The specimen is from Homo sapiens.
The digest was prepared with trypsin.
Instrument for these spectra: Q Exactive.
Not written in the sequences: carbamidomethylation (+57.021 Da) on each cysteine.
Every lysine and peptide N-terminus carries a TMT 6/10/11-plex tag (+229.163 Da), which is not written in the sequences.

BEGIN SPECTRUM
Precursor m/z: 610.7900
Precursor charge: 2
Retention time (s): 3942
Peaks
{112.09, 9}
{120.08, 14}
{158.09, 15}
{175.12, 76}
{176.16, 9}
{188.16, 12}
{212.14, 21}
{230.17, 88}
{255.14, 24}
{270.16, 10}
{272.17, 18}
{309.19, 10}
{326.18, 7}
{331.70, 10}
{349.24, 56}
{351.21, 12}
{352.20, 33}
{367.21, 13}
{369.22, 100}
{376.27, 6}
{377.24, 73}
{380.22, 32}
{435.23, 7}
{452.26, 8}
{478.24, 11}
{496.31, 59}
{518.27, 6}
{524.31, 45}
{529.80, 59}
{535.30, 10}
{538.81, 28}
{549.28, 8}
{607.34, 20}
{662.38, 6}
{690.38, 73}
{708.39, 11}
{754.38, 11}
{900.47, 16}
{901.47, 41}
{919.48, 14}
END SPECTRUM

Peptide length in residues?
7 residues.

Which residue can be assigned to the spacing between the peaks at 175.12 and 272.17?
Delta = 97.05; match: proline (P) (residue mass 97.05).

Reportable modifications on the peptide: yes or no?
Yes, it has oxidation on M3 and phosphorylation on T4.

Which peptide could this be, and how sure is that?
FFM[Oxidation]T[Phospho]PPR
ID confidence: very high, 99%

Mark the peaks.
175.12 (y1) | 272.17 (y2) | 369.22 (y3) | 377.24 (b1) | 524.31 (b2) | 158.09 (y1-NH3) | 255.14 (y2-NH3) | 351.21 (y3-H2O) | 352.20 (y3-NH3) | 452.26 (y4-H3PO4) | 607.34 (b3-CH4SO) | 754.38 (b4-H3PO4) | 349.24 (a1) | 496.31 (a2) | 112.09 (R-NH3 immonium) | 120.08 (F immonium) | 230.17 (tag ion)

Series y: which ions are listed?
y1, y2 and y3.

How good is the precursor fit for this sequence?
Calculated m/z: 610.7905; error: -0.8 ppm.

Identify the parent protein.
Protein lin-9 homolog (LIN9, Q5TKA1), residues 294 to 300.

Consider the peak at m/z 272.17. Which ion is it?
m/z 272.17 is due to y2, that is, the last 2 residues (PR), charge 1+.